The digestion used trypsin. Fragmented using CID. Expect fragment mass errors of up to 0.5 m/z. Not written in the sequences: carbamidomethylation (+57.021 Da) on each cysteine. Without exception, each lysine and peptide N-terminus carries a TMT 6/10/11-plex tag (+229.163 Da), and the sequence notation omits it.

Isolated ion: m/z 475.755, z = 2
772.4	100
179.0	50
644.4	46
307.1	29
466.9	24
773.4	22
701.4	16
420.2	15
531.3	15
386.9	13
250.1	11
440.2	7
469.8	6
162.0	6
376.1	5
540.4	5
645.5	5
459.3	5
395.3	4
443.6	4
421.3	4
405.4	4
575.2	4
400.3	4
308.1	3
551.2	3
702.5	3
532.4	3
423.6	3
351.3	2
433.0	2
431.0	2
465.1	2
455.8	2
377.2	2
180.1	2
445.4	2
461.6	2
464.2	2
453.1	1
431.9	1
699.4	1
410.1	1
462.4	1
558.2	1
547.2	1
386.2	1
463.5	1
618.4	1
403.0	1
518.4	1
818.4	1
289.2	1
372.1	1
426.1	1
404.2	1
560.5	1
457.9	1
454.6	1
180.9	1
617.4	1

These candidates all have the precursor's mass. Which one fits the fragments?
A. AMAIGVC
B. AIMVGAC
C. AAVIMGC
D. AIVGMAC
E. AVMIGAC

AVMIGAC, labeled E.

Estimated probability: 0.99
What each peak is: b6 (772.4); y1 (179.0); b4 (644.4); y3 (307.1); precursor-H2O 2+ (466.9); b6 M+1 (773.4); b5 (701.4); y4 (420.2); b3 (531.3); y2 (250.1); y1-NH3 (162.0); b4 M+1 (645.5); y4 M+1 (421.3); b2 (400.3); y5 (551.2); b5 M+1 (702.5); b3 M+1 (532.4)